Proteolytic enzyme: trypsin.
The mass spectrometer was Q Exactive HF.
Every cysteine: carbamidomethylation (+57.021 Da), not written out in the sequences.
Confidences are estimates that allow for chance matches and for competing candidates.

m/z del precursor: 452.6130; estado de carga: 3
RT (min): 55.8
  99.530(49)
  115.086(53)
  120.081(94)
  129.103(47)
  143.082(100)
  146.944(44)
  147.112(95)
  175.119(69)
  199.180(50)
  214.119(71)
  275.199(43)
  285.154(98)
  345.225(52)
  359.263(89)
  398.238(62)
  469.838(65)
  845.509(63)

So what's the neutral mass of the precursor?
A neutral mass of 1354.817 Da follows from (m/z − 1.00728) × 3.

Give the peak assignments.
147.112 is y1; 359.263 is y3; 845.509 is y8; 143.082 is b2; 214.119 is b3; 285.154 is b4; 398.238 is b5; 129.103 is y1-H2O; 115.086 is a2

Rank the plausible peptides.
{"AAAALITGNTIVIK": 0.99}

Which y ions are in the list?
y1, y3 and y8.

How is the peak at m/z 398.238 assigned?
Peak at m/z 398.238, assigned b5: the first 5 residues (AAAAL), charge 1+.

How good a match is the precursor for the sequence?
Theoretical m/z 452.6134; mass error -0.9 ppm.